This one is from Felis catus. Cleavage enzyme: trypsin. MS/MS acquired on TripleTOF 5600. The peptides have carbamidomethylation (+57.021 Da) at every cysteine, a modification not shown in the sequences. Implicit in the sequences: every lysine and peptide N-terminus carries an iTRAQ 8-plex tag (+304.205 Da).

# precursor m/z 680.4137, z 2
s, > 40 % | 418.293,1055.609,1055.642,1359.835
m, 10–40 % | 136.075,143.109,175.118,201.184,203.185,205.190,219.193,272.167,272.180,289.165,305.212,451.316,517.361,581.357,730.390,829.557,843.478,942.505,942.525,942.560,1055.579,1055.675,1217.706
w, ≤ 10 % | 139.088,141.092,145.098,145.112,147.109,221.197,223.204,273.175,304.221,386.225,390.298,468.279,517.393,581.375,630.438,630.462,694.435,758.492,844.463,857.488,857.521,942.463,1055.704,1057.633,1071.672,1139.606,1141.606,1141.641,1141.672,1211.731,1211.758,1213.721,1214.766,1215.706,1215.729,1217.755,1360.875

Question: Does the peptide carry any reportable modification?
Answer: None.

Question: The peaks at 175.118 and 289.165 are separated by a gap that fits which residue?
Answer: A difference of 114.047 is observed; it matches asparagine (N), residue mass 114.043.

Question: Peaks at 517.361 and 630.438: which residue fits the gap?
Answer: The residue matching the gap of 113.077 is leucine or isoleucine (L/I), residue mass 113.084.

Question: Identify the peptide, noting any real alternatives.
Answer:
1. LVIQALENR [0.99]

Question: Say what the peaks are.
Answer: 175.118 -> y1, 289.165 -> y2, 730.390 -> y6, 843.478 -> y7, 942.525 -> y8, 418.293 -> b1, 517.361 -> b2, 630.438 -> b3, 829.557 -> b5, 1071.672 -> b7, 390.298 -> a1, 305.212 -> intact tag

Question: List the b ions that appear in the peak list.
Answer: b1, b2, b3, b5 and b7.

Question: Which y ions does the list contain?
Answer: y1, y2, y6, y7 and y8.